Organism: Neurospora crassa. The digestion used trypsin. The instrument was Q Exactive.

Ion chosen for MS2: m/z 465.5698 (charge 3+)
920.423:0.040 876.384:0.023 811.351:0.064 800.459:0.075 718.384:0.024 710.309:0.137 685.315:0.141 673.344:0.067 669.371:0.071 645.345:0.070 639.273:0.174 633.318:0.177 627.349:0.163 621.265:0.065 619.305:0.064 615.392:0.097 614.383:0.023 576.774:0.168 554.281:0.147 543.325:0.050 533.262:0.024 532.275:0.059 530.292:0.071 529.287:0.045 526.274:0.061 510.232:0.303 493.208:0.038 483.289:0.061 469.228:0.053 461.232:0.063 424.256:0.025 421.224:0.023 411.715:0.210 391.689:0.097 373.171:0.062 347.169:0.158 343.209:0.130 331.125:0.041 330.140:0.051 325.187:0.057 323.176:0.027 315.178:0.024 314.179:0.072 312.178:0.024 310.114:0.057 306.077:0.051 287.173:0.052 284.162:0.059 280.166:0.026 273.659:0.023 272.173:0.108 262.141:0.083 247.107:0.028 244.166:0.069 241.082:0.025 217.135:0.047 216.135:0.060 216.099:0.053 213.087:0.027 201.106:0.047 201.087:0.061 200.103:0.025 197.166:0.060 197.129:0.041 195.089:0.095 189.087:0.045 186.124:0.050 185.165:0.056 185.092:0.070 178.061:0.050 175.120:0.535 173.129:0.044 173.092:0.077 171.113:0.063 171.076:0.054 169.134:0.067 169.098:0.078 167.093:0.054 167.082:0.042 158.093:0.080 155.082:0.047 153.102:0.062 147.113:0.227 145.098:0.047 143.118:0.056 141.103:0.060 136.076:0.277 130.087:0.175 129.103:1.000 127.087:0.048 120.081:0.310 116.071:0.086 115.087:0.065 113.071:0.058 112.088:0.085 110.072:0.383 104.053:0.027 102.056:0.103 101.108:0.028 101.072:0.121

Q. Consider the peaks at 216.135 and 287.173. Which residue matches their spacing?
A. The residue mass of alanine (A) is 71.037, which matches the gap of 71.038.

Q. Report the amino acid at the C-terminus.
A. Arginine, i.e. R.

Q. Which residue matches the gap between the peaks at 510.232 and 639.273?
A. The difference is 129.041, which corresponds to glutamate (E), residue mass 129.043.

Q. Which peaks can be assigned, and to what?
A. 101.108 Imm-K | 102.056 Imm-E | 112.088 Imm-R-NH3 | 136.076 Imm-Y | 158.093 y1-NH3 | 175.120 y1 | 216.135 b2 | 247.107 y4-NH3++ | 284.162 b6-NH3++ | 287.173 b3 | 330.140 y3-NH3 | 347.169 y3 | 483.289 b5 | 493.208 y4-NH3 | 510.232 y4 | 621.265 y5-H2O | 639.273 y5 | 710.309 y6 | 811.351 y7

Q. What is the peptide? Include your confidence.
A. SKAPVTTAEYGDR (almost certain)